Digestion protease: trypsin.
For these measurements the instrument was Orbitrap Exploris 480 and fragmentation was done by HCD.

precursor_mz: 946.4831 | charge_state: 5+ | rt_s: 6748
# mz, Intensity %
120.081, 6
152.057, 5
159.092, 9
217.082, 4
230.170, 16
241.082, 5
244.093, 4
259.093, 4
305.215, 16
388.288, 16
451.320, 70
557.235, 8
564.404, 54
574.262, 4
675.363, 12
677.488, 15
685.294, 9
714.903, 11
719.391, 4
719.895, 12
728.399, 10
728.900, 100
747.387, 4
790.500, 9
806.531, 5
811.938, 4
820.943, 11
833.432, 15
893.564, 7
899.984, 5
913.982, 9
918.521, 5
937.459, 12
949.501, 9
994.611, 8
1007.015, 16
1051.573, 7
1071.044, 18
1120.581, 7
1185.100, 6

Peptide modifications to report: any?
Yes. Modification entry: a TMTpro tag on the N-terminus, a TMTpro tag on K8, a TMTpro tag on K23, carbamidomethylation on C24 and a TMTpro tag on K31.

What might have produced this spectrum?
#1 (+304.21)-PTGDFDSK(+304.21)PSWADQVEEEGEDDK(+304.21)C(+57.02)VTSELLK(+304.21) (0.99)

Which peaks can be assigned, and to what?
120.081 (immonium F); 159.092 (immonium W); 217.082 (int. SE); 241.082 (int. EE-H2O); 244.093 (int. DQ); 259.093 (int. EE); 305.215 (cleaved tag); 451.320 (y1); 557.235 (int. PSWAD); 564.404 (y2); 675.363 (b4); 677.488 (y3); 685.294 (int. PSWADQ); 719.895 (b8-H2O++); 728.900 (b8++); 806.531 (y4); 811.938 (b10-H2O++); 820.943 (b10++); 893.564 (y5); 913.982 (b11++); 937.459 (b6); 949.501 (b12++); 994.611 (y6); 1007.015 (b13++); 1051.573 (y13++); 1071.044 (b14++); 1120.581 (b15++); 1185.100 (b16++)